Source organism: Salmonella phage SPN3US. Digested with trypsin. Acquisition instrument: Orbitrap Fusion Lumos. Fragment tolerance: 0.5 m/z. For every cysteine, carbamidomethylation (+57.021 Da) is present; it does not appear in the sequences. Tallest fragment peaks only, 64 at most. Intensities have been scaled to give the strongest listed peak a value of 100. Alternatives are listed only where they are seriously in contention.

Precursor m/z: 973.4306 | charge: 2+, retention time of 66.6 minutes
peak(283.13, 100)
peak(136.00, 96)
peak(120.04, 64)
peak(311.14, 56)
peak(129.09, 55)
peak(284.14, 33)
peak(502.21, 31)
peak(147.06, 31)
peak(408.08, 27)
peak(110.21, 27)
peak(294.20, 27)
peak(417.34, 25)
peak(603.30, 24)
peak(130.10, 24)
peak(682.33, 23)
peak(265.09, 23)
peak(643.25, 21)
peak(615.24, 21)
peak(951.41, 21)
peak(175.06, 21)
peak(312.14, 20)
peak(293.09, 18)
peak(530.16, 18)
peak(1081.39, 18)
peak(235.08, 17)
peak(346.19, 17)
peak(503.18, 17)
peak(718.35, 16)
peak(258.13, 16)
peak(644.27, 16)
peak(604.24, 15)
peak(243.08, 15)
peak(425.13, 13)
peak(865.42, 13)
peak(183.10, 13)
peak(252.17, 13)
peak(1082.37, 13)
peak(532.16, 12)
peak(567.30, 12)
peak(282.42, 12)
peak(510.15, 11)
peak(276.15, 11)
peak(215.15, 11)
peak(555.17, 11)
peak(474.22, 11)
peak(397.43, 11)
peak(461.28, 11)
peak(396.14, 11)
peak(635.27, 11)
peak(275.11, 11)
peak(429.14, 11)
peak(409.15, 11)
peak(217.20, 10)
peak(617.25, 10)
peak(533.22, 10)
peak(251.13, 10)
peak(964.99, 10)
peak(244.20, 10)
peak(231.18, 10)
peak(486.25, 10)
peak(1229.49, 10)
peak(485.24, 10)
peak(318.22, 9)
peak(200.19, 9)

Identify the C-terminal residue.
The residue is lysine (K).

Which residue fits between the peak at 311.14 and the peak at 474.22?
For a gap of 163.08, the match is tyrosine (Y), with residue mass 163.06.

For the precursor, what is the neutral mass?
The calculation (m/z − 1.00728) × 2 returns 1944.847 Da.

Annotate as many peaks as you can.
120.04 = imm(F); 129.09 = y1-H2O; 147.06 = y1; 258.13 = y2-NH3; 275.11 = y2; 283.13 = a2; 293.09 = b2-H2O; 311.14 = b2; 346.19 = y3; 417.34 = y4; 474.22 = b3; 603.30 = y6 or b4; 718.35 = y7 or b5; 865.42 = y8 or b6; 1081.39 = b8; 1082.37 = b8 iso1

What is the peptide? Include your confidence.
YFYEDFSEFDADAAKK [very strong]

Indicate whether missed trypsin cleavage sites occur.
1, after K15.